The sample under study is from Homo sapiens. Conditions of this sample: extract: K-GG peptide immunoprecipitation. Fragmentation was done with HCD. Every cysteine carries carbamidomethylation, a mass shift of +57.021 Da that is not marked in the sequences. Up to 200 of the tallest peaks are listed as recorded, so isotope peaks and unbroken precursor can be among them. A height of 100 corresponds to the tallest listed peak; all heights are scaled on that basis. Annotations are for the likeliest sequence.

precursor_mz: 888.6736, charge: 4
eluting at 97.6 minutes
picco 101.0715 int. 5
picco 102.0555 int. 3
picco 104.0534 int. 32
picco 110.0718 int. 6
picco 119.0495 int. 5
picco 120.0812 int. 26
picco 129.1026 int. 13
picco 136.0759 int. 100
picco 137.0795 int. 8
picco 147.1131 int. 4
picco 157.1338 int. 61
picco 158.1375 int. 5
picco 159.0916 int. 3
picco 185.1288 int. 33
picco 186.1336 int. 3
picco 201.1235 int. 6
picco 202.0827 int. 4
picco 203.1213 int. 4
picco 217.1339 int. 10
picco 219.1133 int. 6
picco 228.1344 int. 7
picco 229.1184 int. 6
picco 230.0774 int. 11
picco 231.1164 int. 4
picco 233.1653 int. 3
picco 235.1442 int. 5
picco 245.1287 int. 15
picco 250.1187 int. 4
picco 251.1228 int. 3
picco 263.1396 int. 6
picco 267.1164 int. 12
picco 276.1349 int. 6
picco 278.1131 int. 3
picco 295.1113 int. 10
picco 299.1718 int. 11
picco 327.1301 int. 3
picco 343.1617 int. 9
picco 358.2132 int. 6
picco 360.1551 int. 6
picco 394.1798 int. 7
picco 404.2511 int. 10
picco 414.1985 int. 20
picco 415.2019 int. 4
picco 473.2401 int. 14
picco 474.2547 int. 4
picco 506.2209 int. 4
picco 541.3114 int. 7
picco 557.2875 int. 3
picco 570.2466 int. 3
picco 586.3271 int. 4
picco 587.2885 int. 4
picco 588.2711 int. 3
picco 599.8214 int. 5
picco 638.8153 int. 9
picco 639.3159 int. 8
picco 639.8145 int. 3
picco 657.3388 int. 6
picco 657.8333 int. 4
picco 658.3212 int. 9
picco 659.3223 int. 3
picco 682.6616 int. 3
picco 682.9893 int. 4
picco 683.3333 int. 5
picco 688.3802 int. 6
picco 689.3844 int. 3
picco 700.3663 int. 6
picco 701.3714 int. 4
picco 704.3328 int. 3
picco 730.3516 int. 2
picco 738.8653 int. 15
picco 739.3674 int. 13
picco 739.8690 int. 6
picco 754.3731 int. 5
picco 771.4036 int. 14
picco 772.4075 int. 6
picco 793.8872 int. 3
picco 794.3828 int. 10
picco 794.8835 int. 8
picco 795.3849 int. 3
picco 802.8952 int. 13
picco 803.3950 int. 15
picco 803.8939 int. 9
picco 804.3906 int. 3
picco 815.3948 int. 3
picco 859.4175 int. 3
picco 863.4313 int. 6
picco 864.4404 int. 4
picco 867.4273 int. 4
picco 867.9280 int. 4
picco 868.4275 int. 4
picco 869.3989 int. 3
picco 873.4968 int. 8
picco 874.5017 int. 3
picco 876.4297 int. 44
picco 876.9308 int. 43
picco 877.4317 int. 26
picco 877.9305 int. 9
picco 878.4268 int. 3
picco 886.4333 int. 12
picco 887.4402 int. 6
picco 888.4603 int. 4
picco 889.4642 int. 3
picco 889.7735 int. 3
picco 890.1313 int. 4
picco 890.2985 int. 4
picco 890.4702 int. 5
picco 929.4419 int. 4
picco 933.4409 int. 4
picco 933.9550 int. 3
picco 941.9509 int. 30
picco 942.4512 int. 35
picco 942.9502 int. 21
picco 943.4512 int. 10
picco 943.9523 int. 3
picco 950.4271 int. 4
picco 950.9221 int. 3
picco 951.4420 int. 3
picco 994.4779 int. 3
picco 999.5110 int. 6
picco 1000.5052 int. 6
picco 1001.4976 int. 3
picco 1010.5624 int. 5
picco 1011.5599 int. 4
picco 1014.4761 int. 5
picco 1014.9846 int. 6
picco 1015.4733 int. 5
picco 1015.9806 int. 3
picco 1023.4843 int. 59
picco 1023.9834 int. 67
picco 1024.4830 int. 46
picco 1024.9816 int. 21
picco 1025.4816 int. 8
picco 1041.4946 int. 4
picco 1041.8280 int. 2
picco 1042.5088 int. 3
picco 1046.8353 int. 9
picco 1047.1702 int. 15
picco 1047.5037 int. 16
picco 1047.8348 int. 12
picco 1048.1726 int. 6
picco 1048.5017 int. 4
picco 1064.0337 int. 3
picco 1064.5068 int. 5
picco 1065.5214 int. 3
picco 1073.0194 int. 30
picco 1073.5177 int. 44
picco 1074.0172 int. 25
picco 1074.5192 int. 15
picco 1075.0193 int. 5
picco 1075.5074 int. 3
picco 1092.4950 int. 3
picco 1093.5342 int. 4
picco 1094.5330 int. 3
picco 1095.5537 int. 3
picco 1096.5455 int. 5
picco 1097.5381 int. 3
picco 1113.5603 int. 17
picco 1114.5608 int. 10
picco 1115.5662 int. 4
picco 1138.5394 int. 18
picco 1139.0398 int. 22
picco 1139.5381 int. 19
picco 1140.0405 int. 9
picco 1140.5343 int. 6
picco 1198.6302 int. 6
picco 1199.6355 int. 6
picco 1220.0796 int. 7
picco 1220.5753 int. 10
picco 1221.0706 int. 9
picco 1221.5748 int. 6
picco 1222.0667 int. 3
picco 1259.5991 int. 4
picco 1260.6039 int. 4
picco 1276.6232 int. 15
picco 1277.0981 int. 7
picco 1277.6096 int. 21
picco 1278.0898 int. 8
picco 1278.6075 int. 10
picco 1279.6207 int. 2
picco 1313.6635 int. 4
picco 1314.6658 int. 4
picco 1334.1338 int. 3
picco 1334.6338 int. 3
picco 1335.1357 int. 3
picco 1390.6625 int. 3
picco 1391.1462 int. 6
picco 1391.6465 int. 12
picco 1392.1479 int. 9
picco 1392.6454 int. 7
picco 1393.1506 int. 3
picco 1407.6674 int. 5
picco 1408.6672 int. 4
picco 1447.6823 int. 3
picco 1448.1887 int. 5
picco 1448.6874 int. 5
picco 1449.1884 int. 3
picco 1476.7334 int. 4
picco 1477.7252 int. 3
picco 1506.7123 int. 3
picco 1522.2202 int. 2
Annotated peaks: y1 +K 147.11; y4 +GTV 404.25; y5 +H 541.31; y6 +F 688.38; y8 +GK 873.50; y9 +H 1010.56; y11 +ST 1198.63; y11++ 599.82; y12 +D 1313.66; y12++ 657.34; y13 +Y 1476.73; y13++ 738.87; y14++ +Q 802.90; y15++ +F 876.43; y16++ +M 941.95; y17++ +Y 1023.48; y17+++ 682.66; y18++ +V 1073.02; y19++ +M 1138.54; y20++ +Y 1220.08; y21++ +N 1277.10; y23++ +DL 1391.15; y24++ +I 1447.68; y25+++ +F 1014.48; y26+++ +P 1046.84; b2 +AI 185.13; b3 +N 299.17; b4 +D 414.20; b6 +PF 658.32; b7 +I 771.40; b8 +D 886.43; b9 +L 999.51; b10 +N 1113.56; b11 +Y 1276.62; b12 +M 1407.67; y1-H2O 129.10; y13-NH3++ 730.35; y14-H2O++ 793.89; y14-NH3++ 794.38; y15-H2O++ 867.43; y16-NH3++ 933.44; y18-NH3++ 1064.51; b7-NH3 754.37; b8-NH3 869.40; b10-H2O 1095.55; b11-NH3 1259.60; a2 157.13; int(TV) 201.12; int(ND-CO) 202.08; int(MV-CO) 203.12; int(PF-CO) 217.13; int(IN) 228.13; int(ID) 229.12; int(ND) 230.08; int(MV) 231.12; int(VY-CO) 235.14; int(PF) 245.13; int(NY-CO) 250.12; int(VY) 263.14; int(YM-CO) 267.12; int(FQ) 276.13; int(NY) 278.11; int(YM) 295.11; int(NDP) 327.13; int(IND) 343.16; int(PFI) 358.21; int(DPF) 360.16; int(YMV) 394.18; int(DPFI) 473.24; int(PFIDL) 586.33; int(PFIDLN) 700.37; imm(Q) 101.07; imm(M) 104.05; imm(H) 110.07; imm(F) 120.08; imm(Y) 136.08; imm(Y) isotope 137.08; a2 isotope 158.14; b2 isotope 186.13; b4 isotope 415.20; b6 isotope 659.32; y6 isotope 689.38; int(PFIDLN) isotope 701.37; y13++ isotope 739.37; y13++ 2nd isotope 739.87; b7 isotope 772.41; y14-NH3++ isotope 794.88; y14-NH3++ 2nd isotope 795.38; y14++ isotope 803.40; y14++ 2nd isotope 803.89; y14++ 3rd isotope 804.39; y15-H2O++ isotope 867.93; y15-H2O++ 2nd isotope 868.43; y8 isotope 874.50; y15++ isotope 876.93; y15++ 2nd isotope 877.43; y15++ 3rd isotope 877.93; b8 isotope 887.44; y16++ isotope 942.45; y16++ 2nd isotope 942.95; y16++ 3rd isotope 943.45; y9 isotope 1011.56; y17++ isotope 1023.98; y17++ 2nd isotope 1024.48; y17++ 3rd isotope 1024.98; y26+++ isotope 1047.17; y26+++ 2nd isotope 1047.50; y26+++ 3rd isotope 1047.83; y18++ isotope 1073.52; y18++ 2nd isotope 1074.02; y18++ 3rd isotope 1074.52; b10 isotope 1114.56; b10 2nd isotope 1115.57; y19++ isotope 1139.04; y19++ 2nd isotope 1139.54; y19++ 3rd isotope 1140.04; y11 isotope 1199.64; y20++ isotope 1220.58; y20++ 2nd isotope 1221.07; y20++ 3rd isotope 1221.57; b11-NH3 isotope 1260.60; y12 isotope 1314.67; y23++ isotope 1391.65; y23++ 2nd isotope 1392.15; y23++ 3rd isotope 1392.65; b12 isotope 1408.67; y24++ isotope 1448.19; y24++ 2nd isotope 1448.69; y24++ 3rd isotope 1449.19; y13 isotope 1477.73
Putative peptide: AINDPFIDLNYMVYMFQYDSTHGKFHGTVK
Chance of being right: 0.99
Elemental formula: C164H235N39O46S2 | Monoisotopic mass: 3550.6690 Da | Explained intensity: 84% | Backbone bonds with an ion: 24 of 29 | Protein match: Glyceraldehyde-3-phosphate dehydrogenase (GAPDH, P04406) | Protein positions: 32-61 | Residues the ladder does not order: A1-I2, S20-T21, G23-K24, G27-V29